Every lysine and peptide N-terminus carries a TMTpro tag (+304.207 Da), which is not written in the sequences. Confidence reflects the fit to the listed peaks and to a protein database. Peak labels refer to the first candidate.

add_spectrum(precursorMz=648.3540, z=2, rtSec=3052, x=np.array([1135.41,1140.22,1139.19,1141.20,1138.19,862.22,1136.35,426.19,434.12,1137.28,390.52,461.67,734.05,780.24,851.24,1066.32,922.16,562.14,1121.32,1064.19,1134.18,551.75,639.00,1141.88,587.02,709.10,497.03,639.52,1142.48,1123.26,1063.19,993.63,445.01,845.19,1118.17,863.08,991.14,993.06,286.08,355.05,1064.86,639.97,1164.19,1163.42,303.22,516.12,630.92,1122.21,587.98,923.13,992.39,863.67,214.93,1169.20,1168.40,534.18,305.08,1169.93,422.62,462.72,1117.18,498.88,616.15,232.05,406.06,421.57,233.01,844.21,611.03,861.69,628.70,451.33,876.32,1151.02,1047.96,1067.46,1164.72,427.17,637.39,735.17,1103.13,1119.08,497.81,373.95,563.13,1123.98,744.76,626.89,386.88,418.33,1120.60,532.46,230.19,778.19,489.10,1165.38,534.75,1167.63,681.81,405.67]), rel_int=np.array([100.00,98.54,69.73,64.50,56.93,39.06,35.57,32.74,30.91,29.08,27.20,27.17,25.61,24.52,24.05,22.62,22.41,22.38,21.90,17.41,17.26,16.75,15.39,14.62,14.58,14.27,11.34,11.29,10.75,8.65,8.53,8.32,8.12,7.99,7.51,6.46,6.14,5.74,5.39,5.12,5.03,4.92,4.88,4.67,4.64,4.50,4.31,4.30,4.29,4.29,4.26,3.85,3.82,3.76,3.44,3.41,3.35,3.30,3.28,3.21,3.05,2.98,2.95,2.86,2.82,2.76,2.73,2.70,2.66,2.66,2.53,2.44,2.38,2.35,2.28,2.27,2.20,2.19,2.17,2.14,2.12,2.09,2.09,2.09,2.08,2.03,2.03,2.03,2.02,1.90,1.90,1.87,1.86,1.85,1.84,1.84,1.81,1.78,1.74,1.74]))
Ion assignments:
m/z 232.05: y2
m/z 373.95: y4
m/z 445.01: y5
m/z 516.12: y6
m/z 587.02: y7
m/z 734.05: y8
m/z 862.22: y9
m/z 434.12: b1
m/z 562.14: b2
m/z 709.10: b3
m/z 780.24: b4
m/z 851.24: b5
m/z 922.16: b6
m/z 1064.19: b8
m/z 1121.32: b9
m/z 214.93: y2-NH3
m/z 845.19: y9-NH3
m/z 406.06: a1
m/z 534.18: a2
m/z 639.00: prec-H2O++
m/z 563.13: b2 M+1
m/z 587.98: y7 M+1
m/z 735.17: y8 M+1
m/z 863.08: y9 M+1
m/z 923.13: b6 M+1
m/z 1122.21: b9 M+1
Sequences that fit:
1. EQFAAAAAGR (99%)
PTMs: only the fixed ones
Calculated monoisotopic mass: 1294.6954 Da
Bonds covered: 8 of 9
Precursor neutral mass: 1294.693 Da

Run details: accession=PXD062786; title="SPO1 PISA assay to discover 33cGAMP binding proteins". Species of origin: Bacillus phage SPO1. Sample conditions: material: phage-infected cell lysate; extract: soluble protein after heat treatment (PISA); multiplexed conditions: buffer control, 3′3′-cGAMP 200 µM, 3′3′-cGG 200 µM; heat gradient 48–58 °C. The protein sample was treated with trypsin for digestion. How were the spectra acquired? On Orbitrap Eclipse, using CID. Fragment tolerance: 0.5 m/z.